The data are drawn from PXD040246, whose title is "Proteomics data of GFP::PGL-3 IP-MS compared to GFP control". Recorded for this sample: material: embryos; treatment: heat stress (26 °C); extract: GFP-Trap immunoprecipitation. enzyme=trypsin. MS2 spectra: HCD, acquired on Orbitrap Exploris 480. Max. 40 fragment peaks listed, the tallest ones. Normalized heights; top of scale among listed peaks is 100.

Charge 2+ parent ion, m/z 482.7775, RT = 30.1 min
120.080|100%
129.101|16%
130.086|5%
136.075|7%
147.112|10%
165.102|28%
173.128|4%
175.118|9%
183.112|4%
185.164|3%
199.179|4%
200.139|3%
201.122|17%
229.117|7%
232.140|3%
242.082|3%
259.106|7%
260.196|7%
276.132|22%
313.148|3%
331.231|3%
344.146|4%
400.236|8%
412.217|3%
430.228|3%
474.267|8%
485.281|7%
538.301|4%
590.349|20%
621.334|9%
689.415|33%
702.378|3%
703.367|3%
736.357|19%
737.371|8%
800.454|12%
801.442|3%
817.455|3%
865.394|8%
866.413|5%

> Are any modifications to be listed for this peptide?
No, none to report.

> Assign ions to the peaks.
y1+ 147.112 | y2+ 260.196 | y3+ 331.231 | y6+ 590.349 | y7+ 689.415 | b2+ 276.132 | y1-H2O+ 129.101 | y1-NH3+ 130.086 | y8-NH3+ 800.454 | y8-H2O++ 400.236 | b2-NH3+ 259.106 | imm F 120.080

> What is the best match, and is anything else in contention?
FQVGTTALK [99%]

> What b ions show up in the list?
b2.

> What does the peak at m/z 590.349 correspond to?
The ion y6+ gives the peak at m/z 590.349; it corresponds to the last 6 residues (GTTALK), charge 1+.

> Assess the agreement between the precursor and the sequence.
Theory gives m/z 482.7767; the error is then +1.6 ppm.

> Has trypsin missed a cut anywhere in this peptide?
Zero.